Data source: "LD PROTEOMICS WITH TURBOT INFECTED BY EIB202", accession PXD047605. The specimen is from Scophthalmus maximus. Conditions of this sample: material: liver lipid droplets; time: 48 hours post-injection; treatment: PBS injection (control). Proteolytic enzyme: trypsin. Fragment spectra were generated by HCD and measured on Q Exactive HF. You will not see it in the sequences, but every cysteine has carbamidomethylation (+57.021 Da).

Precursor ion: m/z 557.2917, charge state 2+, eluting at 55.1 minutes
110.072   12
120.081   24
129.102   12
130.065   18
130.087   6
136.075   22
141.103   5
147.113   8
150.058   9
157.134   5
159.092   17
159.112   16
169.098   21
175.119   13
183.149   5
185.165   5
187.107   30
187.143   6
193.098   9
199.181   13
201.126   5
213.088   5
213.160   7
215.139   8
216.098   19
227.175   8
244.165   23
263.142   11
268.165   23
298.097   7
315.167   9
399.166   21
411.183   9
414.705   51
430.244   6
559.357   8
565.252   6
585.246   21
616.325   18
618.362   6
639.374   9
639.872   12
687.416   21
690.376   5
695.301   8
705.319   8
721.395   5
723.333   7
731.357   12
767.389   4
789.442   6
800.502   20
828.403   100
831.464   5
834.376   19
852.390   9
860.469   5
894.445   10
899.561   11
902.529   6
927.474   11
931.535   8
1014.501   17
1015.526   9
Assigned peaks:
| m/z | ion |
|---|---|
| 147.113 | y1+ |
| 244.165 | y2+ |
| 430.244 | y3+ |
| 616.325 | y4+ |
| 731.357 | y5+ |
| 828.403 | y6+ |
| 414.705 | y6++ |
| 927.474 | y7+ |
| 1014.501 | y8+ |
| 187.107 | b2+ |
| 129.102 | y1-H2O+ |
| 130.087 | y1-NH3+ |
| 169.098 | b2-H2O+ |
| 268.165 | b3-H2O+ |
| 159.112 | a2+ |
| 213.088 | int. PD |
| 399.166 | int. PDW |
| 585.246 | int. PDWW |
| 159.092 | immonium W |
Ranked matches:
1) VSVPDWWPK [99%]
Chemical formula: C55H76N12O13 | Bond coverage: 8 of 8 | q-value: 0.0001 | Precursor neutral mass: 1112.569 Da | Residues whose order the peaks leave open: none